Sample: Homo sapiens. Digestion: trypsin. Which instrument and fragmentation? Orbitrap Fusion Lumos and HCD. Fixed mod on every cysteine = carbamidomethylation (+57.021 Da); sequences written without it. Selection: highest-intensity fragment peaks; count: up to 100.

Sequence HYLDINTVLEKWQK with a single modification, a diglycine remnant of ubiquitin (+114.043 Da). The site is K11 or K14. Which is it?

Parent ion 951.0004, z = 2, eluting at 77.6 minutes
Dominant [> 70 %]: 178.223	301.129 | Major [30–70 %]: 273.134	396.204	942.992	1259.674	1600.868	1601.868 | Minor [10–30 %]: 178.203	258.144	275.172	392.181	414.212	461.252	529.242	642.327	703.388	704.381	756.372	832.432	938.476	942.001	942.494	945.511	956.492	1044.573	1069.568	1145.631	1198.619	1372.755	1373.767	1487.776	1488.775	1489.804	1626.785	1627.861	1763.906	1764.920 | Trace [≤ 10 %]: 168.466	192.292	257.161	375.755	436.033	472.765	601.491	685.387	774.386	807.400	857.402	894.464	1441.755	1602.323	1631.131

The modification is assigned to K11: HYLDINTVLEK[GG]WQK. What is seen for y2 at 275.172 and y3 at 461.252 fits K11 and does not fit K14.

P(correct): 99%
Fragment annotation: b2 (301.13); y12 isotope (1601.87); a2 (273.13); y12 (1600.87); parent-NH3++ isotope (942.99); b3-H2O (396.20); y9 (1259.67); y11 isotope (1488.78); y6 (945.51); b4 (529.24); b8 (956.49); y11 (1487.78); y10 isotope (1373.77); y5 (832.43); y10 (1372.76); b3 (414.21); b5 (642.33); parent-NH3++ (942.49); b10 (1198.62); y4 (703.39); y13 isotope (1764.92); y3 (461.25); y8 (1145.63); y7 (1044.57); b9 (1069.57); parent-H2O++ (942.00); b8-H2O (938.48); b6 (756.37); y2-NH3 (258.14); y13 (1763.91); YLD internal (392.18); y2 (275.17); y2-H2O (257.16); b7 (857.40)